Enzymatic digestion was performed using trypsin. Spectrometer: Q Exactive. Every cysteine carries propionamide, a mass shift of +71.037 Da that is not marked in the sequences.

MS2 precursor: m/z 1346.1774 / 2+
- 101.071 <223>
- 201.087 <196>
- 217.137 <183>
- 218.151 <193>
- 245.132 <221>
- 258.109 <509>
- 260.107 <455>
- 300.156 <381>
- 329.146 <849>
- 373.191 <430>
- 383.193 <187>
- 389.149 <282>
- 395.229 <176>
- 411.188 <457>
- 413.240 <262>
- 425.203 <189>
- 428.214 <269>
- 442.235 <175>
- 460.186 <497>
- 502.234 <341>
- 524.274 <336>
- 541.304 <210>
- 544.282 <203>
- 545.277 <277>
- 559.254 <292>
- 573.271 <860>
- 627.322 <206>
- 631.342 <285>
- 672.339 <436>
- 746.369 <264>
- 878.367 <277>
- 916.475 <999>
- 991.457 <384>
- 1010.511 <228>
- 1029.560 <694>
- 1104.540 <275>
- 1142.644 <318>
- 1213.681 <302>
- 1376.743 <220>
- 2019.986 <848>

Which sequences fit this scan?
#1 LMQEAVPEGTGAMYAIIGLDNDAIAK	0.99

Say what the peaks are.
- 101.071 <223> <imm(Q)>
- 201.087 <196> <internal-EA>
- 217.137 <183> <a2>
- 218.151 <193> <y2>
- 245.132 <221> <b2>
- 258.109 <509> <internal-QE>
- 260.107 <455> <internal-MQ>
- 300.156 <381> <internal-EAV>
- 329.146 <849> <internal-QEA>
- 373.191 <430> <b3>
- 383.193 <187> <internal-VPEG>
- 389.149 <282> <internal-MQE>
- 395.229 <176> <unknown>
- 411.188 <457> <unknown>
- 413.240 <262> <unknown>
- 425.203 <189> <unknown>
- 428.214 <269> <internal-QEAV>
- 442.235 <175> <unknown>
- 460.186 <497> <internal-MQEA>
- 502.234 <341> <b4>
- 524.274 <336> <unknown>
- 541.304 <210> <unknown>
- 544.282 <203> <unknown>
- 545.277 <277> <a5>
- 559.254 <292> <unknown>
- 573.271 <860> <b5>
- 627.322 <206> <unknown>
- 631.342 <285> <y6>
- 672.339 <436> <b6>
- 746.369 <264> <y7>
- 878.367 <277> <unknown>
- 916.475 <999> <y9>
- 991.457 <384> <unknown>
- 1010.511 <228> <y20^2+>
- 1029.560 <694> <y10>
- 1104.540 <275> <unknown>
- 1142.644 <318> <y11>
- 1213.681 <302> <y12>
- 1376.743 <220> <y13>
- 2019.986 <848> <unknown>